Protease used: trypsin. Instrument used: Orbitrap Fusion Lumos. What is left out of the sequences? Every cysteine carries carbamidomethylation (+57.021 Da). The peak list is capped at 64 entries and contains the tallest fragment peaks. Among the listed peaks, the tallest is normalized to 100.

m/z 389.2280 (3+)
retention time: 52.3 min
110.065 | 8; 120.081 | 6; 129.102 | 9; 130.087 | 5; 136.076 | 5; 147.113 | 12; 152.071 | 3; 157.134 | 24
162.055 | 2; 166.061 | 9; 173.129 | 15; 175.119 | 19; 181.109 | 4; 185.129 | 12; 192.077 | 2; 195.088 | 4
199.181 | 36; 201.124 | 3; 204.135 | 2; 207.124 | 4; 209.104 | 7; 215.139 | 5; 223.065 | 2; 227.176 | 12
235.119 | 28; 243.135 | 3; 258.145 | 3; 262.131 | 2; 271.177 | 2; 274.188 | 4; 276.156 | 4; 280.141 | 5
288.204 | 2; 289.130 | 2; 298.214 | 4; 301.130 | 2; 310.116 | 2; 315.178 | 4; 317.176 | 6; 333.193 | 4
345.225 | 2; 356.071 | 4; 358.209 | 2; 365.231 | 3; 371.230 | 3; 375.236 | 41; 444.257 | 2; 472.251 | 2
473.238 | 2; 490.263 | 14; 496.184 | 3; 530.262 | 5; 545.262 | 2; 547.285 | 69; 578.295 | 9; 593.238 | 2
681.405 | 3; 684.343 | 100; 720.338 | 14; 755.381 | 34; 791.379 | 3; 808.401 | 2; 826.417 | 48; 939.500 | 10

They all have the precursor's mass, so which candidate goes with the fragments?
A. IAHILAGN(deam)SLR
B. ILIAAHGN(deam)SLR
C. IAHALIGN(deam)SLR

The answer is B. Matched b and y ions stand at 6 for A, 10 for B and 6 for C.

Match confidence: almost certain, 99%
Identified fragments: y1 175.119, y2 288.204, y3 375.236, y4 490.263, y5 547.285, y6 684.343, y7 755.381, y8 826.417, y9 939.500, b2 227.176, y2-NH3 271.177, y3-NH3 358.209, y4-H2O 472.251, y4-NH3 473.238, y5-NH3 530.262, y8-H2O 808.401, a2 199.181, IA-CO internal 157.134, SL-CO internal 173.129, AH-CO internal 181.109, IA internal 185.129, HG internal 195.088, SL internal 201.124, AH internal 209.104, AAH internal 280.141, LIA internal 298.214, HGN(deam) internal 310.116